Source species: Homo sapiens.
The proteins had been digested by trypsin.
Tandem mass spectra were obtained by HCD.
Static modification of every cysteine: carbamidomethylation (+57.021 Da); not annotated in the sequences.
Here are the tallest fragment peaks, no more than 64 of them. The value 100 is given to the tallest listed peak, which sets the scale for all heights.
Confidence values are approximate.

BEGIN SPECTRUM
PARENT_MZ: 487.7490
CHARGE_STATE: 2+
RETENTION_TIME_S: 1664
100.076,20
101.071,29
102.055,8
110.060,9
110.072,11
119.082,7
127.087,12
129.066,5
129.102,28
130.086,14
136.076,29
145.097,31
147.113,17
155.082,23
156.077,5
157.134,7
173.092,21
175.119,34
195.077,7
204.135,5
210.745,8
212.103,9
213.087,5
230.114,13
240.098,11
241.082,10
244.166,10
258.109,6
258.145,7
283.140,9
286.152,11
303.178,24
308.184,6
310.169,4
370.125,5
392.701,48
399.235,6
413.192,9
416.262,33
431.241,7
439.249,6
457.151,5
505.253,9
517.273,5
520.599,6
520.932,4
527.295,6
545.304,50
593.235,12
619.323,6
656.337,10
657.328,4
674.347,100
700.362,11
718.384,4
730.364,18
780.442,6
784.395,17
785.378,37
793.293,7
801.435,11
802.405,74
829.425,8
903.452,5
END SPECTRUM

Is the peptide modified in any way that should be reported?
None.

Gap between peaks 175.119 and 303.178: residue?
Subtraction gives 128.059, which matches the residue mass of glutamine (Q) (128.059).

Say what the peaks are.
imm(Q) 101.071, imm(E) 102.055, a(2) 145.097, b(2)-H2O 155.082, b(2) 173.092, y(1) 175.119, int(TQ-H2O) 212.103, int(TQ) 230.114, int(QE-H2O) 240.098, int(QE) 258.109, b(3)-H2O 283.140, y(2)-NH3 286.152, y(2) 303.178, y(6)-H2O++ 392.701, y(3)-NH3 399.235, y(3) 416.262, y(4)-H2O 527.295, y(4) 545.304, y(5)-H2O 656.337, y(5) 674.347, y(6)-H2O 784.395, y(6)-NH3 785.378, y(6) 802.405, y(7) 903.452

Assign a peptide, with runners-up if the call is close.
ATQEELQR - near certain

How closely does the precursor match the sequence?
The mass error is +0.6 ppm, as the calculated m/z is 487.7487.

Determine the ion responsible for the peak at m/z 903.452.
Peak at m/z 903.452, assigned y(7): the last 7 residues (TQEELQR), charge 1+.

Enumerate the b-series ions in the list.
b2.